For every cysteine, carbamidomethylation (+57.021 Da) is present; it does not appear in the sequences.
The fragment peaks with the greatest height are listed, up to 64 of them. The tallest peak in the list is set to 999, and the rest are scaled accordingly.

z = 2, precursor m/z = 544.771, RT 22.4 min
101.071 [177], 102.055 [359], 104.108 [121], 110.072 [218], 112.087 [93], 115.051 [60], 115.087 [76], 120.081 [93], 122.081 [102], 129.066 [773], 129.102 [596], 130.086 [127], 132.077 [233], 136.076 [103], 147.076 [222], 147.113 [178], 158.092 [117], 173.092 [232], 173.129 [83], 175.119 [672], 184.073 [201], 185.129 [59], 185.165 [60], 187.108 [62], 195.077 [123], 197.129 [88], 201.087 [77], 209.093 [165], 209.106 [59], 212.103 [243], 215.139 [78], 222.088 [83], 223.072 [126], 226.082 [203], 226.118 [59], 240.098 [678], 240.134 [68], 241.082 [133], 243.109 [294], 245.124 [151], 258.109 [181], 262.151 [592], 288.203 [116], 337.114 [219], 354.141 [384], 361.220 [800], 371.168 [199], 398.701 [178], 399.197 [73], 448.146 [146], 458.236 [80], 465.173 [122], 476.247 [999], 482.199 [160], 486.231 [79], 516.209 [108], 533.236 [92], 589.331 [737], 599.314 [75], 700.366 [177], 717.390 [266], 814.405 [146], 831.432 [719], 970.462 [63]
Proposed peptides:
1. EQNQLDVSR (almost certain)
Calculated monoisotopic mass: 1087.5258 Da; Bond coverage: 7 of 8; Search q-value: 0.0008; Neutral mass: 1087.527 Da; Residues the ladder does not order: E1-Q2
Identified fragments: 476.247 = y(4), 361.220 = y(3), 589.331 = y(5), 831.432 = y(7), 240.098 = b(2)-18, 175.119 = y(1), 262.151 = y(2), 354.141 = b(3)-18, 102.055 = a(1), 243.109 = internal-QN, 717.390 = y(6), 371.168 = internal-QNQ, 258.109 = b(2), 101.071 = imm(Q), 700.366 = y(6)-17, 482.199 = b(4)-18, 245.124 = y(2)-17, 814.405 = y(7)-17, 241.082 = b(2)-17, 158.092 = y(1)-17, 112.087 = imm(R-17), 458.236 = y(4)-18, 187.108 = internal-VS

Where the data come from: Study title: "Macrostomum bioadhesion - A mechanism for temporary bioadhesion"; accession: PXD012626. The sample was taken from Macrostomum lignano. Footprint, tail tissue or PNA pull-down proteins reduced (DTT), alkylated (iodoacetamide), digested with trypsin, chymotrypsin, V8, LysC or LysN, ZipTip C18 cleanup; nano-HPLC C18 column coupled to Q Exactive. Conditions of this sample: strain: DV1. Enzyme: trypsin. The spectra come from Q Exactive, and fragmentation was by HCD.